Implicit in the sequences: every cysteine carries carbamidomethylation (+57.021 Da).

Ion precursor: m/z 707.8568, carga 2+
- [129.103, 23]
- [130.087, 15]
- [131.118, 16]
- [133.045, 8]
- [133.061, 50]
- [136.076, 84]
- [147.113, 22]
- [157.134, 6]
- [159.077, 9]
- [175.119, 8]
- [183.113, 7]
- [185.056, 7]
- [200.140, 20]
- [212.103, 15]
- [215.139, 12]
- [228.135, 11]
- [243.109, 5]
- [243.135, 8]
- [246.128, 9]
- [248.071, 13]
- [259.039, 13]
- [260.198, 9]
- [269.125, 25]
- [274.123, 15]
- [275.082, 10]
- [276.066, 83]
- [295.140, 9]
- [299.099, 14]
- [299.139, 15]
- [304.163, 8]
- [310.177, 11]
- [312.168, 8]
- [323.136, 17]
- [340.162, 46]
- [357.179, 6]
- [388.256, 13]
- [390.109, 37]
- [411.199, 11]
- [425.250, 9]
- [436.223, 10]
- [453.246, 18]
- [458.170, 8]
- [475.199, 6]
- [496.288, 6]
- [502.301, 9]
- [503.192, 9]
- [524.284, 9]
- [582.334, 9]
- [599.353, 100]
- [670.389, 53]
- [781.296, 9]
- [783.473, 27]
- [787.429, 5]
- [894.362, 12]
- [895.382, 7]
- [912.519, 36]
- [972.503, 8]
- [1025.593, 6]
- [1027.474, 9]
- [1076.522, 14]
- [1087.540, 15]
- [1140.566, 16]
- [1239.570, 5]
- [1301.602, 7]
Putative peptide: DCNIELAPNGAIK (confident, 99%)
Modifications: only the fixed ones
Calculated monoisotopic mass: 1413.6922 Da
Cleavages seen: 10 of 12
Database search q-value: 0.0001
From protein: Rhodanese domain-containing protein (HMPREF9195_01707, A0AA87NT87)
Position in protein: 255-267
Residues whose order the peaks leave open: D1-C2, G10-A11
What each peak is:
- [129.103, 23] = y1-H2O
- [130.087, 15] = y1-NH3
- [131.118, 16] = n/a
- [133.045, 8] = imm C(cam)
- [133.061, 50] = n/a
- [136.076, 84] = n/a
- [147.113, 22] = y1
- [157.134, 6] = n/a
- [159.077, 9] = n/a
- [175.119, 8] = n/a
- [183.113, 7] = n/a
- [185.056, 7] = n/a
- [200.140, 20] = n/a
- [212.103, 15] = n/a
- [215.139, 12] = n/a
- [228.135, 11] = n/a
- [243.109, 5] = internal NGA
- [243.135, 8] = n/a
- [246.128, 9] = n/a
- [248.071, 13] = a2
- [259.039, 13] = n/a
- [260.198, 9] = y2
- [269.125, 25] = internal PNG
- [274.123, 15] = n/a
- [275.082, 10] = n/a
- [276.066, 83] = b2
- [295.140, 9] = n/a
- [299.099, 14] = n/a
- [299.139, 15] = n/a
- [304.163, 8] = n/a
- [310.177, 11] = n/a
- [312.168, 8] = n/a
- [323.136, 17] = n/a
- [340.162, 46] = internal APNG
- [357.179, 6] = internal NIE
- [388.256, 13] = y4
- [390.109, 37] = b3
- [411.199, 11] = n/a
- [425.250, 9] = n/a
- [436.223, 10] = n/a
- [453.246, 18] = internal PNGAI
- [458.170, 8] = n/a
- [475.199, 6] = a4
- [496.288, 6] = n/a
- [502.301, 9] = y5
- [503.192, 9] = b4
- [524.284, 9] = n/a
- [582.334, 9] = n/a
- [599.353, 100] = y6
- [670.389, 53] = y7
- [781.296, 9] = n/a
- [783.473, 27] = y8
- [787.429, 5] = n/a
- [894.362, 12] = n/a
- [895.382, 7] = n/a
- [912.519, 36] = y9
- [972.503, 8] = n/a
- [1025.593, 6] = y10
- [1027.474, 9] = n/a
- [1076.522, 14] = n/a
- [1087.540, 15] = n/a
- [1140.566, 16] = n/a
- [1239.570, 5] = n/a
- [1301.602, 7] = n/a

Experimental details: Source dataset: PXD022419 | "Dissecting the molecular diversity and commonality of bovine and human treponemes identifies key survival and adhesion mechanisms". Recorded for this sample: organism: Treponema sp. T19; material: cell pellet. Digestion: trypsin. Which instrument? Q Exactive.